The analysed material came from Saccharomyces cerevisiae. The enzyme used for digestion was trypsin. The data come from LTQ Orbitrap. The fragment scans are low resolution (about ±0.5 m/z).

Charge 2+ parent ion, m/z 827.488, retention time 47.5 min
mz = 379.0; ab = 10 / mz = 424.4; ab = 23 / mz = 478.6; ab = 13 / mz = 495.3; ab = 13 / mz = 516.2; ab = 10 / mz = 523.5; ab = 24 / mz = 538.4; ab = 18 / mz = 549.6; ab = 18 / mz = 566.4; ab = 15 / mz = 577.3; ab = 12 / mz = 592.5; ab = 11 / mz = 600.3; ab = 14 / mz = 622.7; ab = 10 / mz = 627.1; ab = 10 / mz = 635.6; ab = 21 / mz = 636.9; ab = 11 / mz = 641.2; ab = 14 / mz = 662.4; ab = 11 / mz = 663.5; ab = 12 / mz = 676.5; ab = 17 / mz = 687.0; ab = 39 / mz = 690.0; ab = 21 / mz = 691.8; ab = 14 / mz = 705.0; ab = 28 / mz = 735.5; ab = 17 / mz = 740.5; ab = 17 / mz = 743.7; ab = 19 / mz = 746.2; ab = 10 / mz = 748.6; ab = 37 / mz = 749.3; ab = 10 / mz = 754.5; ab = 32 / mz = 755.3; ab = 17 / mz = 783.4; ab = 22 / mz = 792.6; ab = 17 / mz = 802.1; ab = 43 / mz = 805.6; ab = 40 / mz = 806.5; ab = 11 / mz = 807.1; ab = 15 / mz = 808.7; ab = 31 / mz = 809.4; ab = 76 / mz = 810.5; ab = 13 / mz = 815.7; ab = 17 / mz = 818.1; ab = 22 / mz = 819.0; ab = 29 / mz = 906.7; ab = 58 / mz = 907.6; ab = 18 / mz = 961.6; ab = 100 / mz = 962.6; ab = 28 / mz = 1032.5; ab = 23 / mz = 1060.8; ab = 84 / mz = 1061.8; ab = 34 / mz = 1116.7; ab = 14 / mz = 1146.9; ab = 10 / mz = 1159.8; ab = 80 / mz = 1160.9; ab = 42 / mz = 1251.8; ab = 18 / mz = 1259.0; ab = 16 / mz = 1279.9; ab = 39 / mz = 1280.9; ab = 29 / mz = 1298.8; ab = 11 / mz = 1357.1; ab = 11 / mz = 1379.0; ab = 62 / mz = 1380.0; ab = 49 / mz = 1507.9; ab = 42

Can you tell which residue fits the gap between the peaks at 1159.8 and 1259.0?
They sit 99.2 apart, and that matches valine (V) (residue mass 99.1).

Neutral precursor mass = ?
1652.961 Da, the result of (m/z minus 1.00728) times 2.

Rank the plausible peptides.
- APINVVVGRPIYVEK (0.99)

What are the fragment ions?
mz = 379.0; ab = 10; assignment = ? / mz = 424.4; ab = 23; assignment = ? / mz = 478.6; ab = 13; assignment = ? / mz = 495.3; ab = 13; assignment = b5 / mz = 516.2; ab = 10; assignment = ? / mz = 523.5; ab = 24; assignment = ? / mz = 538.4; ab = 18; assignment = y4 / mz = 549.6; ab = 18; assignment = ? / mz = 566.4; ab = 15; assignment = ? / mz = 577.3; ab = 12; assignment = ? / mz = 592.5; ab = 11; assignment = ? / mz = 600.3; ab = 14; assignment = ? / mz = 622.7; ab = 10; assignment = ? / mz = 627.1; ab = 10; assignment = ? / mz = 635.6; ab = 21; assignment = ? / mz = 636.9; ab = 11; assignment = ? / mz = 641.2; ab = 14; assignment = ? / mz = 662.4; ab = 11; assignment = ? / mz = 663.5; ab = 12; assignment = ? / mz = 676.5; ab = 17; assignment = b7-NH3 / mz = 687.0; ab = 39; assignment = y12++ / mz = 690.0; ab = 21; assignment = ? / mz = 691.8; ab = 14; assignment = ? / mz = 705.0; ab = 28; assignment = ? / mz = 735.5; ab = 17; assignment = ? / mz = 740.5; ab = 17; assignment = ? / mz = 743.7; ab = 19; assignment = y13++ / mz = 746.2; ab = 10; assignment = ? / mz = 748.6; ab = 37; assignment = y6 / mz = 749.3; ab = 10; assignment = ? / mz = 754.5; ab = 32; assignment = b14++ / mz = 755.3; ab = 17; assignment = ? / mz = 783.4; ab = 22; assignment = ? / mz = 792.6; ab = 17; assignment = ? / mz = 802.1; ab = 43; assignment = ? / mz = 805.6; ab = 40; assignment = ? / mz = 806.5; ab = 11; assignment = ? / mz = 807.1; ab = 15; assignment = ? / mz = 808.7; ab = 31; assignment = ? / mz = 809.4; ab = 76; assignment = ? / mz = 810.5; ab = 13; assignment = ? / mz = 815.7; ab = 17; assignment = ? / mz = 818.1; ab = 22; assignment = ? / mz = 819.0; ab = 29; assignment = ? / mz = 906.7; ab = 58; assignment = b9 / mz = 907.6; ab = 18; assignment = b9 M+1 / mz = 961.6; ab = 100; assignment = y8 / mz = 962.6; ab = 28; assignment = y8 M+1 / mz = 1032.5; ab = 23; assignment = ? / mz = 1060.8; ab = 84; assignment = y9 / mz = 1061.8; ab = 34; assignment = y9 M+1 / mz = 1116.7; ab = 14; assignment = b11 / mz = 1146.9; ab = 10; assignment = ? / mz = 1159.8; ab = 80; assignment = y10 / mz = 1160.9; ab = 42; assignment = y10 M+1 / mz = 1251.8; ab = 18; assignment = ? / mz = 1259.0; ab = 16; assignment = y11 / mz = 1279.9; ab = 39; assignment = b12 / mz = 1280.9; ab = 29; assignment = b12 M+1 / mz = 1298.8; ab = 11; assignment = ? / mz = 1357.1; ab = 11; assignment = ? / mz = 1379.0; ab = 62; assignment = b13 / mz = 1380.0; ab = 49; assignment = b13 M+1 / mz = 1507.9; ab = 42; assignment = b14